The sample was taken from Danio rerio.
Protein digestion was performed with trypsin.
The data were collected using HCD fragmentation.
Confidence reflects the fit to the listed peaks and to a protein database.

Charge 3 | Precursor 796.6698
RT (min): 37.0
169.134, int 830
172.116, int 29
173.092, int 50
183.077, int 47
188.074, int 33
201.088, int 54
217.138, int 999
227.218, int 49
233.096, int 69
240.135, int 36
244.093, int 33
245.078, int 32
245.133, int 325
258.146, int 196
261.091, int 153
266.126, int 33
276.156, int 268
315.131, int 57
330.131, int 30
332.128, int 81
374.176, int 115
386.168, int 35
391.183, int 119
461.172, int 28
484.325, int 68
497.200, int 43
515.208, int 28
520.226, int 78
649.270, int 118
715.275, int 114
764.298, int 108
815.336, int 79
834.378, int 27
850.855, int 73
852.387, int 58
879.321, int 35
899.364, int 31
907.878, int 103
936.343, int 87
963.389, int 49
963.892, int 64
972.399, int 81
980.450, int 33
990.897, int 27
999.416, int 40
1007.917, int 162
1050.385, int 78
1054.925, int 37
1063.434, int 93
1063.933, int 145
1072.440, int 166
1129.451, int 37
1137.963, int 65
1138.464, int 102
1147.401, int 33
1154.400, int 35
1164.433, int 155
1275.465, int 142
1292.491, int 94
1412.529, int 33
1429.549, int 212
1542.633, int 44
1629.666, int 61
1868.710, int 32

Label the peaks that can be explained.
217.138 is a2 | 245.133 is b2 | 276.156 is y2 | 1429.549 is y12 | 258.146 is y2-H2O | 1072.440 is y19++ | 1007.917 is y18++ | 1164.433 is y10 | 261.091 is internal-ME | 1063.933 is y19-NH3++ | 1275.465 is y11-NH3 | 391.183 is y3 | 649.270 is y5 | 374.176 is b3 | 715.275 is y12++ | 764.298 is y6 | 907.878 is y16++ | 1138.464 is y20++ isotope | 1292.491 is y11 | 1063.434 is y19-H2O++ | 936.343 is y8 | 972.399 is y17++ | 332.128 is internal-MEA | 815.336 is y14++ | 520.226 is y4 | 1050.385 is y9 | 850.855 is y15++ | 233.096 is internal-ME-CO | 1137.963 is y20++ | 963.892 is y17-NH3++ | 1629.666 is y14 | 315.131 is internal-AEN | 201.088 is internal-EA | 173.092 is internal-EA-CO | 963.389 is y17-H2O++ | 183.077 is internal-EA-H2O | 1542.633 is y13 | 999.416 is b18++ | 1129.451 is y20-NH3++ | 879.321 is y7 | 386.168 is internal-AENA | 1147.401 is y10-NH3 | 1412.529 is y12-NH3 | 244.093 is internal-EN | 266.126 is internal-HQ | 245.078 is internal-DE | 899.364 is y16-NH3++ | 330.131 is internal-EAE | 461.172 is internal-MEAE | 990.897 is b18-NH3++

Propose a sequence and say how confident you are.
* IMEAENASLHQNNGDDEEDEK 99%

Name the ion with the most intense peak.
The m/z 217.138 peak is a2, meaning the first 2 residues (IM), charge 1+, minus CO.

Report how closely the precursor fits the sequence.
The theoretical m/z is 796.6679, which gives an error of +2.4 ppm.